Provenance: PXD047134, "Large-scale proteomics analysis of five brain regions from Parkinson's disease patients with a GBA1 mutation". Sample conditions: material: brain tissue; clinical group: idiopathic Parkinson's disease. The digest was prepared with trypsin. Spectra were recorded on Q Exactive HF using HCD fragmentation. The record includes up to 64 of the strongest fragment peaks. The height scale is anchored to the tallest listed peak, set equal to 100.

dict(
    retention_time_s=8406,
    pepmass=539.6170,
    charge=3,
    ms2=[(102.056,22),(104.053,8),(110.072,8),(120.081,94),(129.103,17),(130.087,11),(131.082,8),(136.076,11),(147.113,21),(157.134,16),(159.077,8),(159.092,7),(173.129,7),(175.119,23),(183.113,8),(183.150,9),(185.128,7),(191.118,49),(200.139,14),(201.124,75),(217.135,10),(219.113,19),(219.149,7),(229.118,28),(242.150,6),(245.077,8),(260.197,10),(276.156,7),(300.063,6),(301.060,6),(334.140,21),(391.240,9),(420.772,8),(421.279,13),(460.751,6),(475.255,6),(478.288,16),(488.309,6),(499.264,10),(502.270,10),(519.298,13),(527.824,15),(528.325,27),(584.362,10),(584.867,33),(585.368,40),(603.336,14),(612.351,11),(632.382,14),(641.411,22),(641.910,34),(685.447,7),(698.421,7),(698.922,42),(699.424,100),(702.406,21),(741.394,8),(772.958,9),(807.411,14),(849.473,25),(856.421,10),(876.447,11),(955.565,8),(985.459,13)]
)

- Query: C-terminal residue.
  K, that is, lysine.

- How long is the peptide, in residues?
  13 residues.

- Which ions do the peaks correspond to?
  102.056  Imm-E
147.113  y1
129.103  y1-H2O
200.139  a2
632.382  y5
985.459  b8
519.298  y4
130.087  y1-NH3
876.447  y7
612.351  b5
502.270  y4-NH3
499.264  b4
260.197  y2
856.421  b7
391.240  y3
741.394  b6
104.053  Imm-M

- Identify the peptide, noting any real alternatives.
  NIRDLEDEIQMLK 99%
Looks chimeric with: DLFVDLVEK [z=2] - b2 229.118, y2 276.156, b4 475.255, y4 488.309, y5 603.336, y6 702.406, y7 849.473